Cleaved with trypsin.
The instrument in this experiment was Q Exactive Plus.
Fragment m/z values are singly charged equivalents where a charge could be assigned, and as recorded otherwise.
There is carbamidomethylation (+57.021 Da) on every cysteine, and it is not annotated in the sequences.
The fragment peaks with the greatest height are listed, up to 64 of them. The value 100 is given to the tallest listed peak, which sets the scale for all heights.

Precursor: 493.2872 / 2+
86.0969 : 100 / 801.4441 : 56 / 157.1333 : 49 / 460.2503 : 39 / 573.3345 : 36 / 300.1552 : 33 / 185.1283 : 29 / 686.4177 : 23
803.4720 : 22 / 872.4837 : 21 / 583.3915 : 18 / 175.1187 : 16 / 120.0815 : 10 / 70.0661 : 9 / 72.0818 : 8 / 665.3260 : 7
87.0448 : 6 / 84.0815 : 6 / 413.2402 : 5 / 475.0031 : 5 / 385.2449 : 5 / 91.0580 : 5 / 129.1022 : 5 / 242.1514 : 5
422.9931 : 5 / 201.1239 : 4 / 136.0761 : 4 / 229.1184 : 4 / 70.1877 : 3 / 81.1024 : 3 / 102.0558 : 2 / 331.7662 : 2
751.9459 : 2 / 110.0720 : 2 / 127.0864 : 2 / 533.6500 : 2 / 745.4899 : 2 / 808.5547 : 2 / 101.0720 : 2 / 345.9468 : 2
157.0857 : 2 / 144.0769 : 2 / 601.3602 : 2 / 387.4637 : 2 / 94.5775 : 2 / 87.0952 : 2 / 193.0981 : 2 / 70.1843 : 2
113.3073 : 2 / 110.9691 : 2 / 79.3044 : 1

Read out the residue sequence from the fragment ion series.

Neutral precursor mass: 984.560 Da, from m/z 493.2872 at charge 2+.

y ladder (C-terminus first), start = water + proton (19.018):
y1 175.1187: +156.1009 = R
y? 460.2503: +285.1316 = possibly E + R, or V + W (order not shown)
y? 573.3345: +113.0842 = L/I
y? 686.4177: +113.0832 = L/I
y? 801.4441: +115.0264 = D
y? 872.4837: +71.0396 = A
What is left from the last y ion to MH+: 113.08 = L/I

b ions, from the N-terminus, starting at a proton (1.007):
b2 185.1283: +184.1210 = possibly A + L/I (order not shown)
b3 300.1552: +115.0269 = D
b4 413.2402: +113.0850 = L/I

From these steps alone: LADLL{285.1316}R. Read L as L or I.

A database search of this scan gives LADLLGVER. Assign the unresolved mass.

- GVE: calculated 285.132, observed 285.1316
Calculated mass 984.560 Da; observed 984.560 Da.

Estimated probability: 0.99
Fragment matches: [(86.0969, "imm. L/I"), (801.4441, "y7"), (157.1333, "a2"), (460.2503, "y4"), (573.3345, "y5"), (300.1552, "b3"), (185.1283, "b2"), (686.4177, "y6"), (872.4837, "y8"), (175.1187, "y1"), (72.0818, "imm. V"), (413.2402, "b4"), (385.2449, "a4"), (201.1239, "internal DL-CO"), (229.1184, "internal DL"), (102.0558, "imm. E")]